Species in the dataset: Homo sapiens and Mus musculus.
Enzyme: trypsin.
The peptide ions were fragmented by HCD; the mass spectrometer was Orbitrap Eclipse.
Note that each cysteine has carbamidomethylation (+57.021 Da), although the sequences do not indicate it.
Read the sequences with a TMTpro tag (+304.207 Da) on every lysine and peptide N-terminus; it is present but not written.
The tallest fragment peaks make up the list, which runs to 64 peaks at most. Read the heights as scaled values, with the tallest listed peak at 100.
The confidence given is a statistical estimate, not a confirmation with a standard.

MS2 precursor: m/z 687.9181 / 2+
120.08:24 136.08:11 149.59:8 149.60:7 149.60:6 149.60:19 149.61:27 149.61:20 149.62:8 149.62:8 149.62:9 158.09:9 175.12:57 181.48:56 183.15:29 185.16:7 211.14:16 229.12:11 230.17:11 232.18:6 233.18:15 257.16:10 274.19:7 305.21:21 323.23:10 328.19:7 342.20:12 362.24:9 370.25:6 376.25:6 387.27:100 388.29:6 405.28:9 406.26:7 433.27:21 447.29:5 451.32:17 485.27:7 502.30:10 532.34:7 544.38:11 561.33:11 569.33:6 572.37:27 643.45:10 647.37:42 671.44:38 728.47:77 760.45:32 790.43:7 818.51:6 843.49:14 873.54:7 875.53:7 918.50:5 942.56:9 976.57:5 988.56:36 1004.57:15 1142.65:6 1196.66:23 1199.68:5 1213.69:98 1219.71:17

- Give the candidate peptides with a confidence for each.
  QVDLIDLVR
Assignment confidence: confident

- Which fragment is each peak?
  158.09 y1-NH3, 175.12 y1, 257.16 y2-NH3, 274.19 y2, 305.21 intact tag, 328.19 int(VDL), 342.20 int(DLI), 370.25 y3-NH3, 387.27 y3, 405.28 a1, 433.27 b1, 485.27 y4-NH3, 502.30 y4, 532.34 b2, 647.37 b3, 728.47 y6, 760.45 b4, 843.49 y7, 873.54 b5, 942.56 y8, 988.56 b6

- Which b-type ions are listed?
  b1, b2, b3, b4, b5 and b6.

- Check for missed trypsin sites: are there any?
  The peptide contains none.

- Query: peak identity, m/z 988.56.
  That peak, m/z 988.56, is b6: the first 6 residues (QVDLID), charge 1+.

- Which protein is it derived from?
  General transcription factor 3C polypeptide 4 (GTF3C4, Q9UKN8, Homo sapiens), residues 536 to 544; number of other genes with the same peptide: 1.